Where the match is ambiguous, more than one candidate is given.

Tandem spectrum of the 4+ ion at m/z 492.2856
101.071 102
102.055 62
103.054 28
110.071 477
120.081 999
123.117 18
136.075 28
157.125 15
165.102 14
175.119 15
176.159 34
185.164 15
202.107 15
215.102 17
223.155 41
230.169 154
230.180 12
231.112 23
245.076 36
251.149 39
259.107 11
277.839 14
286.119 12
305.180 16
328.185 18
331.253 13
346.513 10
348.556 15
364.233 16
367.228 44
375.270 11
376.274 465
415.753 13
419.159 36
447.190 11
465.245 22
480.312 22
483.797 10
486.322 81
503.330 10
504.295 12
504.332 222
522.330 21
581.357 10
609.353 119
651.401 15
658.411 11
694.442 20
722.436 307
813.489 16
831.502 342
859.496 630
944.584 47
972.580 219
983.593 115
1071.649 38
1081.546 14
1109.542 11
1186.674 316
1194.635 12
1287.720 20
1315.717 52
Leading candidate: [+229.1629]-HLELHLVDEFQK[+229.1629] (confident, 99%)
PTMs: a TMT 6/10/11-plex tag on the N-terminus and a TMT 6/10/11-plex tag on K12
Molecular formula: C85[13C]8H146N20[15N]2O24
Calculated monoisotopic mass: 1965.1089 Da
Bond coverage: 11 of 11
Protein's organism: Nematostella vectensis
Measured neutral mass: 1965.113 Da
Peak identities: 120.081 immonium F, 859.496 b5, 110.071 immonium H, 376.274 y1, 831.502 a5, 1186.674 b8, 722.436 b4, 504.332 y2, 972.580 b6, 230.169 whole tag, 609.353 b3, 101.071 immonium Q, 486.322 y2-H2O, 102.055 immonium E, 1315.717 b9, 944.584 a6, 367.228 b1, 223.155 internal LH-CO, 251.149 internal LH, 1071.649 b7, 245.076 internal DE, 480.312 b2, 465.245 internal HLVD, 694.442 a4, 1287.720 a9, 328.185 internal LVD, 215.102 internal VD, 305.180 b3^2+, 364.233 internal LHL, 651.401 y3, 581.357 a3

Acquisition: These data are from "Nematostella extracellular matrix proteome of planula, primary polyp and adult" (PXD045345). Species: Nematostella vectensis. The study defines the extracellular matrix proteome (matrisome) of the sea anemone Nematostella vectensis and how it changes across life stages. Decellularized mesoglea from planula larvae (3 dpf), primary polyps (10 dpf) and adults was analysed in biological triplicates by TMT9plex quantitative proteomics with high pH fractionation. Experimental condition: material: decellularized mesoglea (extracellular matrix). Digested with trypsin. Analysis was carried out on Q Exactive.